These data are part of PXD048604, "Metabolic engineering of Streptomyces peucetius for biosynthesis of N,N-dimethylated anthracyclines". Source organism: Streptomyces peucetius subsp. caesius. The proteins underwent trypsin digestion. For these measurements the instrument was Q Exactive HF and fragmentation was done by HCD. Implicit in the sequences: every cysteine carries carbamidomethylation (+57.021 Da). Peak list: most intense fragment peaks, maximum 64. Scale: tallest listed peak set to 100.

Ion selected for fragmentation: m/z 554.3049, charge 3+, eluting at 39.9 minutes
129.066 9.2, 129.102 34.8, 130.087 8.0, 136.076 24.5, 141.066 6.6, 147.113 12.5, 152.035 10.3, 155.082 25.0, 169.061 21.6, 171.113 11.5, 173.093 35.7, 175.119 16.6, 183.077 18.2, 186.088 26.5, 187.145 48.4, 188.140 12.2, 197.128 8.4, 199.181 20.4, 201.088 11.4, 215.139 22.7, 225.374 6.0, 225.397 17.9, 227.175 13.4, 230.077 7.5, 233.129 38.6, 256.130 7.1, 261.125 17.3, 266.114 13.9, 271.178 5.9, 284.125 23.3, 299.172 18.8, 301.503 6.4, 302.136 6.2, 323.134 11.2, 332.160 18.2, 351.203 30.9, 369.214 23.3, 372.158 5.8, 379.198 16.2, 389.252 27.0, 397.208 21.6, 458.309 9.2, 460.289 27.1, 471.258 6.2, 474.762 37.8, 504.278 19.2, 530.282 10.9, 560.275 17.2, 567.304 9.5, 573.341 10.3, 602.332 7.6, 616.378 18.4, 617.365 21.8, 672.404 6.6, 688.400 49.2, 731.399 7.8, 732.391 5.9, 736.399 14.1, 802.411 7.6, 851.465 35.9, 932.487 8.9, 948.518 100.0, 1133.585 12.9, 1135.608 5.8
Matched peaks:
147.113: y1
389.252: y3
504.278: y4
617.365: y5
688.400: y6
851.465: y7
948.518: y8
474.762: y8++
567.304: y10++
201.088: b2
302.136: b3
129.102: y1-H2O
130.087: y1-NH3
530.282: y9-NH3++
183.077: b2-H2O
284.125: b3-H2O
397.208: b4-H2O
173.093: a2
171.113: internal LG
186.088: internal GQ
187.145: internal TL-CO
197.128: internal TL-H2O
199.181: internal LL-CO
215.139: internal TL
227.175: internal LL
230.077: internal DN
233.129: internal PY-CO
261.125: internal PY
299.172: internal LGQ
332.160: internal PYA
471.258: internal LDNK
560.275: internal PYALD
136.076: imm. Y
Rank 1: EATLLGQPYALDNKK
Estimated confidence: 99%
Molecular formula: C74H121N19O24
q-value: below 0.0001
Protein: Elongation factor Ts (tsf, A0ABY6ICE8)
Observed mass: 1659.893 Da